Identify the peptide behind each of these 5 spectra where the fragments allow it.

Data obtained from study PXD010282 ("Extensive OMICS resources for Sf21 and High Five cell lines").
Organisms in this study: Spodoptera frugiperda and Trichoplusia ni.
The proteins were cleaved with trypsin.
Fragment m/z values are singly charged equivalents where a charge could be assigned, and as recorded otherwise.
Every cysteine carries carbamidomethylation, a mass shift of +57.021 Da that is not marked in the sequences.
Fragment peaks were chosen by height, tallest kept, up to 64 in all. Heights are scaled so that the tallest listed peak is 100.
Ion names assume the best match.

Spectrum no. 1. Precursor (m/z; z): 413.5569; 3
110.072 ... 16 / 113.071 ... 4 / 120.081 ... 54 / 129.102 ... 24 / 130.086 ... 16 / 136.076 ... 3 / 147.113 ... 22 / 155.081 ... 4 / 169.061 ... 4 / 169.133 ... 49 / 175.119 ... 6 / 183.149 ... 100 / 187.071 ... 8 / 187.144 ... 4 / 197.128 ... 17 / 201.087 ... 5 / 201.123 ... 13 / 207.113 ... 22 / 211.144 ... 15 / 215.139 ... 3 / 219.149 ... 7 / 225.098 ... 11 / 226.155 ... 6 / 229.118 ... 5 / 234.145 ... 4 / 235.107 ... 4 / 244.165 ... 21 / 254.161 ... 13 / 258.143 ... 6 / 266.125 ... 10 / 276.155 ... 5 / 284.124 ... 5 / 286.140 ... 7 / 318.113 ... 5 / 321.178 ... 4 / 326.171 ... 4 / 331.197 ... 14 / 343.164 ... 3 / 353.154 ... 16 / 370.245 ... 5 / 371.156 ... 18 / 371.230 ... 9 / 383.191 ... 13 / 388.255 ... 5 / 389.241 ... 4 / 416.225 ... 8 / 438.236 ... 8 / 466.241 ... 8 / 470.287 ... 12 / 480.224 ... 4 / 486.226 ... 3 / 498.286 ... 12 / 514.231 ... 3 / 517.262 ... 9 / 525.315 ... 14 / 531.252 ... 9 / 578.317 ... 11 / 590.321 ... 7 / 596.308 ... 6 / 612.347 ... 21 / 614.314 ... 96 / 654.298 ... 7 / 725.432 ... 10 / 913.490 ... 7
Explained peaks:
imm. H 110.072
y1-H2O 129.102
y1-NH3 130.086
y1 147.113
a2 169.133
b2 197.128
VEG internal 286.140
EGM internal 318.113
b3 326.171
SHQ internal 353.154
y3-H2O 370.245
y3-NH3 371.230
b4 383.191
y3 388.255
LSHQ internal 466.241
b5 514.231
y4 525.315
y5 612.347
y6 725.432
y8 913.490
Candidates:
#1 PVEGMLSHQLK | 99%

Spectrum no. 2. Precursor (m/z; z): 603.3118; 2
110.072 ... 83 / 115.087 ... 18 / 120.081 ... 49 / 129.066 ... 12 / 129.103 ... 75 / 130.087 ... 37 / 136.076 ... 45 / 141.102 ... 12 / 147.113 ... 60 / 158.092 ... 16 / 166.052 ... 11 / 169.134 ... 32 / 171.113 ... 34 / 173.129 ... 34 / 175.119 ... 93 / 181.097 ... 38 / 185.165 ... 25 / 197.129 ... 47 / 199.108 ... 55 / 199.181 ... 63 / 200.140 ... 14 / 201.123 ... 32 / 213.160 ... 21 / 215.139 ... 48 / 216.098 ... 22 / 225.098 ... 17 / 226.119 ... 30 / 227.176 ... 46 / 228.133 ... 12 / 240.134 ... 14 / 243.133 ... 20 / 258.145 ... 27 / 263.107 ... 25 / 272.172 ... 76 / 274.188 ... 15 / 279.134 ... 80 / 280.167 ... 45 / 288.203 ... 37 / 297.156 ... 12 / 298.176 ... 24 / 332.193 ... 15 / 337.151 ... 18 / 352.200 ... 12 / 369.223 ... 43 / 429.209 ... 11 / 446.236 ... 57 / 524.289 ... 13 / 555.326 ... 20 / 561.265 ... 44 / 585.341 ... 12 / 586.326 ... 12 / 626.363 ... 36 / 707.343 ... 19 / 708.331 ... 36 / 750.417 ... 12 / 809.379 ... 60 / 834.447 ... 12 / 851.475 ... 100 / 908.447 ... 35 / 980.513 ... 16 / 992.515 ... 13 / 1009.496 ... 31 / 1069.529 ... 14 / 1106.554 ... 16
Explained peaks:
imm. F 120.081
y1-H2O 129.103
y1-NH3 130.087
y1 147.113
a2 169.134
b2 197.129
y2-NH3 258.145
b3-H2O 280.167
b3 298.176
y3 332.193
y4-NH3 429.209
y4 446.236
y5 561.265
y6 708.331
y7 809.379
y8 908.447
y9 1009.496
y10 1106.554
Candidates:
#1 VPTVTFN[Deamidated]NGQK | 95%

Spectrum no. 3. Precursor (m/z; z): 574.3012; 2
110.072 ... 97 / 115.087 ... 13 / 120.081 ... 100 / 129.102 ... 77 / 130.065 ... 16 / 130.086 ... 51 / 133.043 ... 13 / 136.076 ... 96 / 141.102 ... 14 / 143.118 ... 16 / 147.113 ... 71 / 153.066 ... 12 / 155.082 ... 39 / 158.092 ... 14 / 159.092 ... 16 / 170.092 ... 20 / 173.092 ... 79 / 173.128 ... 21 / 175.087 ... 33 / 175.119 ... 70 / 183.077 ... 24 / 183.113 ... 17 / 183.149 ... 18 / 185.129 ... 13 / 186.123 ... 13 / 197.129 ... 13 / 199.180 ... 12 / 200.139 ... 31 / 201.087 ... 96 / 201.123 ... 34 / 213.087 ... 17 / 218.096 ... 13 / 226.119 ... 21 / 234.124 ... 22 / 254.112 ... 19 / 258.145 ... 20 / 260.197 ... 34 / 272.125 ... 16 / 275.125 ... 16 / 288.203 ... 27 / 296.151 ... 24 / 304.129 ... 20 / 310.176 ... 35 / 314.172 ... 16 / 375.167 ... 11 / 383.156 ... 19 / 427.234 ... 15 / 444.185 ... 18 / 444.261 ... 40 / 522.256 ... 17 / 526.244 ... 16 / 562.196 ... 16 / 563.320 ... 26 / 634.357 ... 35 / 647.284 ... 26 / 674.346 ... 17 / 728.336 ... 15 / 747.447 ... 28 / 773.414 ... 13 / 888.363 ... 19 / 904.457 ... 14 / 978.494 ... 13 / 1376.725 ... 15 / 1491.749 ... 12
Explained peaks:
y1-H2O 129.102
y1-NH3 130.086
y1 147.113
imm. W 159.092
a2 173.092
b2-H2O 183.077
b2 201.087
b3-H2O 254.112
y2 260.197
b3 272.125
AEL internal 314.172
ATW[Oxidation] internal 375.167
b4-H2O 383.156
y3-H2O 444.261
y4 563.320
y5 634.357
y6 747.447
Candidates:
#1 EAAELATW[Oxidation]IK | 75%

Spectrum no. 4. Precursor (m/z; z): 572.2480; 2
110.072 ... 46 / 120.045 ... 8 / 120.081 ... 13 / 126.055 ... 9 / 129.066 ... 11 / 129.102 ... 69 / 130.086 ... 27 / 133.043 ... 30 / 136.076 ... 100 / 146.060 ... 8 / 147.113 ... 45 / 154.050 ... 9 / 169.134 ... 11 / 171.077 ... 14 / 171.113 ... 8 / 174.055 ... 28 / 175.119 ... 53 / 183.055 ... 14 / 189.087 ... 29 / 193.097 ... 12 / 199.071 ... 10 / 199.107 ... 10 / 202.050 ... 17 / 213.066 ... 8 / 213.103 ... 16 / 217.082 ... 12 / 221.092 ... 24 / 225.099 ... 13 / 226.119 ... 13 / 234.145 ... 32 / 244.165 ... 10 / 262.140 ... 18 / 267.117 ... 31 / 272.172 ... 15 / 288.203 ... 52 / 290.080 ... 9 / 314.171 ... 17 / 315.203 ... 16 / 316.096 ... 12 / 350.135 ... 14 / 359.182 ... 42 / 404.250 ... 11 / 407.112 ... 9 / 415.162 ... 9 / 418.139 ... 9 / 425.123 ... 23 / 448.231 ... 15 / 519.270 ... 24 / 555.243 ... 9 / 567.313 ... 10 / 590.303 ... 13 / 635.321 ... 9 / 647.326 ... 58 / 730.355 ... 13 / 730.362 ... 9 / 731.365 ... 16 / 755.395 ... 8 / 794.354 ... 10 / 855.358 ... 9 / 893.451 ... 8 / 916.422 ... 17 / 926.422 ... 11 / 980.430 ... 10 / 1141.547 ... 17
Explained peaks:
imm. Y 136.076
y1 175.119
a2 193.097
b2 221.092
b3 350.135
y2-H2O 359.182
y3 448.231
y4 519.270
y5 590.303
y6 647.326
y7-CH4SO 730.362
y7 794.354
y9-CH4SO 916.422
y9 980.430
Candidates:
#1 YGEM[Oxidation]GAAAW[Oxidation]R | 75%

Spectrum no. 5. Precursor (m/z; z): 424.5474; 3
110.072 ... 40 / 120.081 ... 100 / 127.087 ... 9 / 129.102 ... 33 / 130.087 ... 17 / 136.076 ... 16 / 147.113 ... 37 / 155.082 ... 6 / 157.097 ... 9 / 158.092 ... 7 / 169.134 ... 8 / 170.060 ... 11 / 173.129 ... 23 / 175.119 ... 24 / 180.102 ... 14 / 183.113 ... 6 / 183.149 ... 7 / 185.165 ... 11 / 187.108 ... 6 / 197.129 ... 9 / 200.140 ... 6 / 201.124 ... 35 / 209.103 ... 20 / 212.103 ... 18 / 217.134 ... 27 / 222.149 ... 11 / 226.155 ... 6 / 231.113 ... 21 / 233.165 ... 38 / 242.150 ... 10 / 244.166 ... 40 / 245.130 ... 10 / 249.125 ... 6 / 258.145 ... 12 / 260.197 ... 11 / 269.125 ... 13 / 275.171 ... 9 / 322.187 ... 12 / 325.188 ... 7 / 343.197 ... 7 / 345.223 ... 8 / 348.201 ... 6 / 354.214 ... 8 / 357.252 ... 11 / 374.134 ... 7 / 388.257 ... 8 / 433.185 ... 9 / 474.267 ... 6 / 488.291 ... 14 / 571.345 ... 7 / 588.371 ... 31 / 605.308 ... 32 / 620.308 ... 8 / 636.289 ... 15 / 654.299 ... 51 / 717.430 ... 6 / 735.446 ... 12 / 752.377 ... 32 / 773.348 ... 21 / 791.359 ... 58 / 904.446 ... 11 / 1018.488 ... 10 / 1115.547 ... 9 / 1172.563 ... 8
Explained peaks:
imm. H 110.072
imm. F 120.081
a2 129.102
b2 157.097
y1-NH3 158.092
y1 175.119
a3 226.155
GPN internal 269.125
PNL internal 325.188
y3-NH3 433.185
y5 654.299
y6 791.359
y7 904.446
y8 1018.488
y9 1115.547
y10 1172.563
Candidates:
#1 VGPNLHGFW[Dioxidation]GR | 85%